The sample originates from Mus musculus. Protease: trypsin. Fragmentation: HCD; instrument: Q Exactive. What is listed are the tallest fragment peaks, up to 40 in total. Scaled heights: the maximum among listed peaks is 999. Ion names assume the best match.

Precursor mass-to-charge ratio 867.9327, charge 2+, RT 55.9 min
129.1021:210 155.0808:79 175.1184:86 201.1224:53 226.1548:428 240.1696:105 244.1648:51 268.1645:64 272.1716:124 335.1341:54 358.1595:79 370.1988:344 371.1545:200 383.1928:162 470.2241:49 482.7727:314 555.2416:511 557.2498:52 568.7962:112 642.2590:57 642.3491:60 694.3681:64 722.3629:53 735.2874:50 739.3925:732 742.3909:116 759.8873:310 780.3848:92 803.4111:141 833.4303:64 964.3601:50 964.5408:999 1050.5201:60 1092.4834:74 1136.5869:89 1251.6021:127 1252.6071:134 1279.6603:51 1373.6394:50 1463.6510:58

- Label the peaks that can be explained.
  175.1184: y1, 272.1716: y2, 739.3925: y6, 964.5408: y8, 482.7727: y8++, 1136.5869: y10, 568.7962: y10++, 1251.6021: y11, 759.8873: y14++, 803.4111: y15++, 371.1545: b4, 722.3629: y6-NH3, 155.0808: internal PG, 226.1548: internal PK, 268.1645: internal PGI, 383.1928: internal PGID, 555.2416: internal PGIDGD, 1252.6071: y11 isotope

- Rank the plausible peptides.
  (+42.01)-SSPGIDGDPKPPC(+57.02)LPR
How sure: almost certain, 99%
Alternative assignments: none found

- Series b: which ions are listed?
  b4.